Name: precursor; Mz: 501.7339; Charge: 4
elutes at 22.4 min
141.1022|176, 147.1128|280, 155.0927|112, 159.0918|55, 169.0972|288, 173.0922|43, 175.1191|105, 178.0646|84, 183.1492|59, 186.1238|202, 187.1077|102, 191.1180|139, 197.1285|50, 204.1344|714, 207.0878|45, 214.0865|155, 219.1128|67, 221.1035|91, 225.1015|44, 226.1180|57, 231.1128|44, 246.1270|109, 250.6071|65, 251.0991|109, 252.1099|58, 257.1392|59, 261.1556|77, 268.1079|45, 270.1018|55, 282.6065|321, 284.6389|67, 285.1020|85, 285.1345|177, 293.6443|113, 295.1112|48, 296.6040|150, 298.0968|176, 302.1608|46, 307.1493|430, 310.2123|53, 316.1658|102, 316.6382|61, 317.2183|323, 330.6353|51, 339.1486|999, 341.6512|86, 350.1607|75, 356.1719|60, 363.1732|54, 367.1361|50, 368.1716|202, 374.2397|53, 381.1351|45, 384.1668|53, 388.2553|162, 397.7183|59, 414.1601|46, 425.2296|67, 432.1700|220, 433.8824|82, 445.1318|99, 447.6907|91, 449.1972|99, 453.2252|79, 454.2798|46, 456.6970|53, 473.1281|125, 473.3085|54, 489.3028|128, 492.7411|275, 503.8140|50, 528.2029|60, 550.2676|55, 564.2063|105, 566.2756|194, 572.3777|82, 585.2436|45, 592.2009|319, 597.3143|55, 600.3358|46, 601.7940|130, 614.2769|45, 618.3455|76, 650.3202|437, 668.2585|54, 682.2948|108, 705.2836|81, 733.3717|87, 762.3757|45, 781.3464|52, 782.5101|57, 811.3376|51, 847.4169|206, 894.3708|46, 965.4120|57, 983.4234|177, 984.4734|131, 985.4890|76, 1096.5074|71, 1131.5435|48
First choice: FM[Oxidation]HC[Carbamidomethyl]LPAFHNDETALGK
Confidence in the match: 0.99
Molecular formula: C88H130N24O26S2
Share of listed intensity explained: 45%
Bonds covered: 15 of 16
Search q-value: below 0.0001
Protein: Ornithine carbamoyltransferase (argI, B6EMS6)
Neutral mass: 2002.906 Da
Ion assignments: 204.1344: y2 | 650.3202: y12 2+ | 317.2183: y3 | 592.2009: b4 | 147.1128: y1 | 492.7411: y9 2+ | 432.1700: b3 | 847.4169: y8 | 368.1716: b3-CH4SO | 186.1238: y2-H2O | 566.2756: y10 2+ | 388.2553: y4 | 296.6040: b4 2+ | 984.4734: y9 | 601.7940: y11 2+ | 489.3028: y5 | 682.2948: internal PAFHND | 564.2063: a4 | 316.1658: internal PAF | 187.1077: y2-NH3 | 445.1318: internal M[Oxidation]HC[Carbamidomethyl] | 733.3717: y7 | 433.8824: y12 3+ | 705.2836: b5 | 453.2252: internal PAFH | 618.3455: y6 | 528.2029: b4-CH4SO | 356.1719: internal AFH | 367.1361: internal HND | 295.1112: b2 | 1131.5435: y10 | 600.3358: y6-H2O | 414.1601: b3-H2O | 231.1128: b2-CH4SO

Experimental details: The sample derives from Aliivibrio salmonicida LFI1238. Digestion was done with trypsin. Instrument used: Q Exactive. Fragmentation used: HCD.